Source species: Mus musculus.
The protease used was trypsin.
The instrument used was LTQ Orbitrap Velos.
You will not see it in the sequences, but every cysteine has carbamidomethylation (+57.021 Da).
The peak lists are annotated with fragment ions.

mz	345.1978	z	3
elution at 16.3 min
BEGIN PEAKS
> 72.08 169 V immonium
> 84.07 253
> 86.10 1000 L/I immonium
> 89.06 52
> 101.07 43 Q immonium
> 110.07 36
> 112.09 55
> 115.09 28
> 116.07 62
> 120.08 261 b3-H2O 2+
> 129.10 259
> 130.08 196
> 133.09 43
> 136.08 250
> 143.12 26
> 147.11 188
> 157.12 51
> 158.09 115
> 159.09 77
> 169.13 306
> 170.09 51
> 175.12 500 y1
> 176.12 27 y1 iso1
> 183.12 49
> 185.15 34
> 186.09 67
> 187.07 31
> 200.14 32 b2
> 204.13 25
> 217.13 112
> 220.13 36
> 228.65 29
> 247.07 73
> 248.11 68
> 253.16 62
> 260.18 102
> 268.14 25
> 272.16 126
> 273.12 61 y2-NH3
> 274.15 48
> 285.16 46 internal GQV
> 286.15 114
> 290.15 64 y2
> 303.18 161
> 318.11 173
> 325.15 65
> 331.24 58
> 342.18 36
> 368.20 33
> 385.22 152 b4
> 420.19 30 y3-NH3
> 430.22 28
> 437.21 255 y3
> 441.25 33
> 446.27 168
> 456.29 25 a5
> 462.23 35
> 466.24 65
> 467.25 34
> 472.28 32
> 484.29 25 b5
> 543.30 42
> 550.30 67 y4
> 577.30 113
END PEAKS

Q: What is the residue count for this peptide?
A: Length: 9 residues.

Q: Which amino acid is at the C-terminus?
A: R, that is, arginine.

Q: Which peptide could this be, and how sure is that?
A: AKGQVLFDR
Reliability: 0.99
Runners-up: n/a

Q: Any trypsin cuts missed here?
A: 1, on the C-terminal side of K2.